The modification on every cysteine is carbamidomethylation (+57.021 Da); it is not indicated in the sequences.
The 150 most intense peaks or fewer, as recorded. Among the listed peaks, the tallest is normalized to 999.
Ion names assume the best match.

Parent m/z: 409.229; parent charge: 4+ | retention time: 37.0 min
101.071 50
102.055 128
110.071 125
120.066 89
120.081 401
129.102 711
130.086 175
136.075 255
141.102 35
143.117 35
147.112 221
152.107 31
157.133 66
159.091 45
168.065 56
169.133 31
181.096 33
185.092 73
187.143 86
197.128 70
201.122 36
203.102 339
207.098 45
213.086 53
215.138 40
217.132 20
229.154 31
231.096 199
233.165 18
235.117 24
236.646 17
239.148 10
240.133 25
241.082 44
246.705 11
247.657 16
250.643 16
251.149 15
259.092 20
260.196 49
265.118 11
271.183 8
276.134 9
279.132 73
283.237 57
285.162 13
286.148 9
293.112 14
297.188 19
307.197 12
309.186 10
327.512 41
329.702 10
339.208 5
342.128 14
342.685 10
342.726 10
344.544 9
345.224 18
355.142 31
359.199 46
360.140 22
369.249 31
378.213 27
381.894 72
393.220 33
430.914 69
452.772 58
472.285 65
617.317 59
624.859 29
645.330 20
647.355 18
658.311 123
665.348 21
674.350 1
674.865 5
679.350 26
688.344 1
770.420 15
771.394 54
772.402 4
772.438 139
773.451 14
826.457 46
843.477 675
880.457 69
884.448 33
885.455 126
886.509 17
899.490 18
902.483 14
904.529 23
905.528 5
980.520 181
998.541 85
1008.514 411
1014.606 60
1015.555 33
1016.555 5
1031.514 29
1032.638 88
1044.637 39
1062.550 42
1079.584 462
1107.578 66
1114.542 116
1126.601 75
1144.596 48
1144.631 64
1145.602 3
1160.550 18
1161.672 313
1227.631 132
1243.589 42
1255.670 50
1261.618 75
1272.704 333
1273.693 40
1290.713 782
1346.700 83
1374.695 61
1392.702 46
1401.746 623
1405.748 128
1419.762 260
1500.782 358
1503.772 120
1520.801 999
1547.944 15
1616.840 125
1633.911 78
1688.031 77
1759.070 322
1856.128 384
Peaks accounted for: 102.06 (immonium E), 120.08 (immonium F), 129.10 (y1-H2O), 130.09 (y1-NH3), 147.11 (y1), 187.14 (a2), 197.13 (b2-H2O), 215.14 (b2), 260.20 (y2), 309.19 (y5-NH3^2), 342.13 (int(TEE-H2O)), 360.14 (int(TEE)), 430.91 (y10^3), 452.77 (y7^2), 904.53 (y7), 905.53 (y7 isotope), 1032.64 (y8), 1144.63 (y9-NH3), 1161.67 (y9), 1227.63 (b10), 1272.70 (y10-H2O), 1290.71 (y10), 1346.70 (a11), 1374.70 (b11), 1401.75 (y11-H2O), 1419.76 (y11), 1503.77 (y12-NH3), 1520.80 (y12)
Possible identities:
  LTEEEKNRLNFLK (confidence 0.99)
Mods: none
Molecular formula: C72H120N20O23
Intensity explained: 44%
Protein match: Alpha-S2-casein (CSN1S2, P02663)
Position in protein: 168-180
Protein's organism: Bos taurus
Precursor neutral mass: 1632.887 Da
Order not shown by the fragments: N7-N10

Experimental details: Biological source: Mus musculus. Conditions of this sample: extract: 80% acetonitrile supernatant, HLB solid phase extraction, reduced and alkylated peptides. Take into account that no protease digestion was applied to these peptides. The mass spectrometer used for acquisition was Q Exactive.